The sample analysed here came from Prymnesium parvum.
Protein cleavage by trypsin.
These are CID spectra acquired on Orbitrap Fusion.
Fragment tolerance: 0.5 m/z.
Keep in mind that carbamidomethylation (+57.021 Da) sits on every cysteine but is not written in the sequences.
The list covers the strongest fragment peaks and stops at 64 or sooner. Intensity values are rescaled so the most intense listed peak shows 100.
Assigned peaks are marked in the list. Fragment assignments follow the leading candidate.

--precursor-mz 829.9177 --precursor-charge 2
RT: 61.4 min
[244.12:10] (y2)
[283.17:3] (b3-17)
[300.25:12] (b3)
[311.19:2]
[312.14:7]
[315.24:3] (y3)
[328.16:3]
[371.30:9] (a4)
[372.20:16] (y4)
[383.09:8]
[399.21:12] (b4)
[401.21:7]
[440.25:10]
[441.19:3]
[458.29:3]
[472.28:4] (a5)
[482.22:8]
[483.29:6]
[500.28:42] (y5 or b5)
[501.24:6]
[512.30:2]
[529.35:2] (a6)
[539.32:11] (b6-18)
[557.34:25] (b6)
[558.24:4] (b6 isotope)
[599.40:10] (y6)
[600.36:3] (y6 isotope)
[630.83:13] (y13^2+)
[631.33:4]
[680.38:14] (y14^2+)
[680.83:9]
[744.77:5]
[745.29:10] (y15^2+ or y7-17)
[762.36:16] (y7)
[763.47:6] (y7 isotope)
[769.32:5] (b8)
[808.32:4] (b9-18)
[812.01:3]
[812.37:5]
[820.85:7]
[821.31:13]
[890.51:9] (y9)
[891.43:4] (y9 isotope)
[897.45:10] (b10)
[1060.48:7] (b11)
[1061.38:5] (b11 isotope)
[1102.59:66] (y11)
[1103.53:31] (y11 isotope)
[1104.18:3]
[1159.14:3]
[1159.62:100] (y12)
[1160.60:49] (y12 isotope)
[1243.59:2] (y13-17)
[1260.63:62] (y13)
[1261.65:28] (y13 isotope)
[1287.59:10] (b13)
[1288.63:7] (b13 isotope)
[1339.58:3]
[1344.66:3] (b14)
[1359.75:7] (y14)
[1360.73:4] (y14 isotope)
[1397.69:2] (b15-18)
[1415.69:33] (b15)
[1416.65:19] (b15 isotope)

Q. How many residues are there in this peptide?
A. Number of residues: 17.

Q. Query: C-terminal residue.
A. K, lysine.

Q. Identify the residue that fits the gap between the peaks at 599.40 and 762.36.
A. They sit 162.96 apart, and that matches tyrosine (Y) (residue mass 163.06).

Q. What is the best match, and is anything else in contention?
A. AVEVTGPDGAYVQGAPK
Est. probability: 0.99